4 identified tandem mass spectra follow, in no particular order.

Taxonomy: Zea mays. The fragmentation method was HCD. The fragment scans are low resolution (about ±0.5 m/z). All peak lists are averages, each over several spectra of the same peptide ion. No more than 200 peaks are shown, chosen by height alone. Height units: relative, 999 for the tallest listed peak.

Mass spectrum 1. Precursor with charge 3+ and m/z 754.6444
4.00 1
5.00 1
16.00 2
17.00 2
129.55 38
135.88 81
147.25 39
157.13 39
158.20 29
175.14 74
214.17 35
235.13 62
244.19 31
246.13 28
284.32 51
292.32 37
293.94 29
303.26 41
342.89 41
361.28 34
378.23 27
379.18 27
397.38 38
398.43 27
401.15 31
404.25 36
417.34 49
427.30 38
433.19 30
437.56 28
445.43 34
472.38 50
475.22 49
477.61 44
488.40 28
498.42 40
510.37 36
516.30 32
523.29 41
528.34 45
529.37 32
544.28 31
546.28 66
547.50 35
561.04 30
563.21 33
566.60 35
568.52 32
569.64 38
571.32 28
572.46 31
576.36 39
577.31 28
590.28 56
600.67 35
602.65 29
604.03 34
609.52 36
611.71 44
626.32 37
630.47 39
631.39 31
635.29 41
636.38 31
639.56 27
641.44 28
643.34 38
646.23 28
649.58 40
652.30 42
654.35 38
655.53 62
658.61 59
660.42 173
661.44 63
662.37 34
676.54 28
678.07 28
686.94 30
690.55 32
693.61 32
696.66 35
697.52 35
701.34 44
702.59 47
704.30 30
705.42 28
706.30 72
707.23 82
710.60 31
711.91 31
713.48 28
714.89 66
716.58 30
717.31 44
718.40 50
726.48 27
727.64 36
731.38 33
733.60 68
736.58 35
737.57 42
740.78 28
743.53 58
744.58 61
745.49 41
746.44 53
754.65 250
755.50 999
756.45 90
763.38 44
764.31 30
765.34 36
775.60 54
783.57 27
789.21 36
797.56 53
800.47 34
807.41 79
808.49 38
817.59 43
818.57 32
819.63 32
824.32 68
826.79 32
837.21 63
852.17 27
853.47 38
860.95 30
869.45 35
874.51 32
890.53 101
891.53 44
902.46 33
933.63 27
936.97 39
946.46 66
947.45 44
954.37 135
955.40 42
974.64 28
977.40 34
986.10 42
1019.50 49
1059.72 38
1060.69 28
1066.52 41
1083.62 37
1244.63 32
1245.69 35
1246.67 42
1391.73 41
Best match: GSM[+15.9949]SFGSHN[+0.9840]GSLEFM[+15.9949]NEQNR (high)
Bonds covered: 10 of 19
Matched peaks:
- 660.42: y5+
- 954.37: y7+
- 807.41: y6+
- 175.14: y1+
- 546.28: y4+
- 661.44: y5+ isotope
- 590.28: b12++
- 417.34: y3+
- 955.40: y7+ isotope
- 986.10: y17++
- 652.30: b7-H2O+
- 157.13: y1-H2O+
- 643.34: y5-NH3+
- 808.49: y6+ isotope
- 1059.72: y18++
- 1083.62: y8+
- 379.18: b4+

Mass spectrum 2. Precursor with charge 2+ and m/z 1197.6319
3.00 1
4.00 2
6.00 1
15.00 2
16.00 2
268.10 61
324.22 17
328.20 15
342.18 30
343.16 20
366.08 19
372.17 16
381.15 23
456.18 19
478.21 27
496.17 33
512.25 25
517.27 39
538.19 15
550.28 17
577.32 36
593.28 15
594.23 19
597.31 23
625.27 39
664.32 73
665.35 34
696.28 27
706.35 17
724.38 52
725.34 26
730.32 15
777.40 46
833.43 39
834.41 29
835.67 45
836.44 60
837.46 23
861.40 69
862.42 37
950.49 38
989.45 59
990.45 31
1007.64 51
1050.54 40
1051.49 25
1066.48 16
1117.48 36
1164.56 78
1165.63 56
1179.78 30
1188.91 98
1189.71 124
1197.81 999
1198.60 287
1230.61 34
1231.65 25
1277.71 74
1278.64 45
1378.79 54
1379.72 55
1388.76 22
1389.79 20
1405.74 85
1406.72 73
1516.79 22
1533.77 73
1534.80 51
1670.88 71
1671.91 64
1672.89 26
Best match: GPILDEVHQQINSWIFQITR (high)
Bonds covered: 13 of 19
Matched peaks:
- 1188.91: p-H2O++
- 1405.74: y11+
- 1164.56: y9+
- 1277.71: y10+
- 1533.77: y12+
- 664.32: y5+
- 1406.72: y11+ isotope
- 1670.88: y13+
- 861.40: b8+
- 1671.91: y13+ isotope
- 268.10: b3+
- 836.44: y13++
- 989.45: b9+
- 1165.63: y9+ isotope
- 724.38: b7+
- 1534.80: y12+ isotope
- 1007.64: y16++
- 777.40: y6+
- 1278.64: y10+ isotope
- 1050.54: y8+
- 833.43: a8+
- 517.27: y4+
- 625.27: b6+
- 950.49: y15++
- 862.42: b8+ isotope
- 1117.48: b10+
- 665.35: y5+ isotope
- 1230.61: b11+
- 496.17: b5+
- 990.45: b9+ isotope
- 696.28: a7+
- 478.21: b5-H2O+
- 725.34: b7+ isotope
- 1051.49: y8+ isotope
- 1231.65: b11+ isotope
- 381.15: b4+
- 597.31: a6+
- 1388.76: y11-NH3+
- 1516.79: y12-NH3+
- 1389.79: y11-NH3+ isotope
- 706.35: b7-H2O+
- 372.17: y3-NH3+

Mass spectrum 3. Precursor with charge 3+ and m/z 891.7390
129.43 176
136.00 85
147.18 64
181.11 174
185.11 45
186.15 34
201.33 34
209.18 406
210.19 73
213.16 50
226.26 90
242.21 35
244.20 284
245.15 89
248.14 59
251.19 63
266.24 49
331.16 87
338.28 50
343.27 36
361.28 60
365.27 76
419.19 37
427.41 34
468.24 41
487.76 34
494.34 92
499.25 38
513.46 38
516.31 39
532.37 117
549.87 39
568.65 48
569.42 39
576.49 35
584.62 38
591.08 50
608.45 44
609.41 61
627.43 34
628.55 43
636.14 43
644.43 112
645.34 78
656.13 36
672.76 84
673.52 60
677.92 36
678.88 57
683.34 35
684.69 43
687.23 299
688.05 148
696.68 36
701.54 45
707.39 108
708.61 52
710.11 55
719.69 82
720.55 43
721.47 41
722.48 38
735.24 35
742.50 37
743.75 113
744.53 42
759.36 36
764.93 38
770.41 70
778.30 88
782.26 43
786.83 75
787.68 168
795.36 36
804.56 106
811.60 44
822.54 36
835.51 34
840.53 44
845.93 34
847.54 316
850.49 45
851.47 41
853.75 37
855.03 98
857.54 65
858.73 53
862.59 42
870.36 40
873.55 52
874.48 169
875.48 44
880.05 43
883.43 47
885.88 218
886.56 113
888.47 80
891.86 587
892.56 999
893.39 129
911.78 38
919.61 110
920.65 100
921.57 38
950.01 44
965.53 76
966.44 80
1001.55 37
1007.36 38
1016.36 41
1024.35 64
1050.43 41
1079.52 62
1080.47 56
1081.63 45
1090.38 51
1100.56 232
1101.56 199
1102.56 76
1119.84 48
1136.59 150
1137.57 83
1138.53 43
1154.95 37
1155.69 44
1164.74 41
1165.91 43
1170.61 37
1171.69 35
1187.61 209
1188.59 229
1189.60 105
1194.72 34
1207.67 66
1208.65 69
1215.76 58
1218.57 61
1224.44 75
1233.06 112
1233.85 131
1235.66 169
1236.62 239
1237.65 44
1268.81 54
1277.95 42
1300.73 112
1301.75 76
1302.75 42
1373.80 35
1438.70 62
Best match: HAGVENLEDN[+0.9840]GVHLSPDEDQNASPK (fairly high)
Bonds covered: 19 of 24
Matched peaks:
- 209.18: b2+
- 687.23: b13++
- 244.20: y2+
- 1236.62: b12+
- 1100.56: y10+
- 885.88: p-H2O+++
- 1187.61: y11+
- 1101.56: y10+ isotope
- 181.11: a2+
- 787.68: b15++
- 1136.59: b21++
- 644.43: y6+
- 1300.73: y12+
- 1233.06: y23++
- 855.03: y16++
- 494.34: b5+
- 226.26: y2-H2O+
- 719.69: y13++
- 888.47: y8+
- 965.53: b9+
- 365.27: b4+
- 1301.75: y12+ isotope
- 147.18: y1+
- 1079.52: b20++
- 361.28: b7++
- 1215.76: b23++
- 1268.81: y24++
- 266.24: b3+
- 850.49: b8+
- 1237.65: b12+ isotope
- 516.31: y5+
- 759.36: y7+

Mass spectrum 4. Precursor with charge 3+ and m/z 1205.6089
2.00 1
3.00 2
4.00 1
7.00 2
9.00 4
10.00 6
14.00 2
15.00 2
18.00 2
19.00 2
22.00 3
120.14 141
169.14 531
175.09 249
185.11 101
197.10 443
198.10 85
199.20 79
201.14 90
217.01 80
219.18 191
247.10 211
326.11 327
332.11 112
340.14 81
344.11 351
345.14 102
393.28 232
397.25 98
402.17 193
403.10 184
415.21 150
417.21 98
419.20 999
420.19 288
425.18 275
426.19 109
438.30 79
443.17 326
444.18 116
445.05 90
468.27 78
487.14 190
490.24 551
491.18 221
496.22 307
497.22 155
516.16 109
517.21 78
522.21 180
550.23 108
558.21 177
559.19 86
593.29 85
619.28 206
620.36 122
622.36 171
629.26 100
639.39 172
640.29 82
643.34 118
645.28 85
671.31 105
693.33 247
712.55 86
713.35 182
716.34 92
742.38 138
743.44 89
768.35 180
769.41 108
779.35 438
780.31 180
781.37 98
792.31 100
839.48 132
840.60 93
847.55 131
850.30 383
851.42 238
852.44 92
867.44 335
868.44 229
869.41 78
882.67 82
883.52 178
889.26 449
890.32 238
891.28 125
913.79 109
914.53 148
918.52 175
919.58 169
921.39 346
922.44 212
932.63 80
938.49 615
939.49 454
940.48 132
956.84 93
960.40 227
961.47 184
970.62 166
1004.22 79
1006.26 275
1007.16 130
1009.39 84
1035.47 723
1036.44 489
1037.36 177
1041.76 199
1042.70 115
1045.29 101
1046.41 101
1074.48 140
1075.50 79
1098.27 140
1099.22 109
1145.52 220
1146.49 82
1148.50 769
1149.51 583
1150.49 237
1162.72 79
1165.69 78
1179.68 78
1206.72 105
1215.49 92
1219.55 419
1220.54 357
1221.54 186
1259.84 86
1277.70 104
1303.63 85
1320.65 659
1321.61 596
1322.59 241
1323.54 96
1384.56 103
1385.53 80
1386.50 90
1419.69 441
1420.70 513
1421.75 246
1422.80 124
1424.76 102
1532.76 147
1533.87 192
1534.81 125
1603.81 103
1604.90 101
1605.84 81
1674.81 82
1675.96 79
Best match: FVPVPVEVAPELM[+15.9949]ASEDIAAIVTALN[+0.9840]AAC[+57.0215]EAPFR (high)
Bonds covered: 25 of 33; From protein: DIMBOA UDP-glucosyltransferase BX8 (Bx8, Q8W2B7); Residues: 59-92
Matched peaks:
- 419.20: y3+
- 1035.47: b10+
- 938.49: b9+
- 1321.61: y12+
- 1149.51: y10+
- 490.24: y4+
- 1420.70: y13+
- 1036.44: y9+
- 939.49: b9+ isotope
- 779.35: y6+
- 850.30: y7+
- 1220.54: y11+
- 344.11: b3+
- 921.39: y8+
- 867.44: b8+
- 326.11: b3-H2O+
- 443.17: b4+
- 420.19: y3+ isotope
- 1006.26: b19++
- 425.18: b4-H2O+
- 175.09: y1+
- 1421.75: y13+ isotope
- 1322.59: y12+ isotope
- 851.42: y7+ isotope
- 1150.49: y10+ isotope
- 868.44: b8+ isotope
- 491.18: y4+ isotope
- 922.44: y8+ isotope
- 247.10: b2+
- 619.28: y5+
- 1041.76: b20++
- 402.17: y3-NH3+
- 1533.87: y14+
- 219.18: a2+
- 1221.54: y11+ isotope
- 780.31: y6+ isotope
- 768.35: b7+
- 1037.36: y9+ isotope
- 639.39: b6+
- 970.62: b18++
- 415.21: a4+
- 1098.27: b21++
- 839.48: a8+
- 1534.81: y14+ isotope
- 444.18: b4+ isotope
- 426.19: b4-H2O+ isotope
- 769.41: b7+ isotope
- 1277.70: b12+
- 1424.76: b13+
- 640.29: b6+ isotope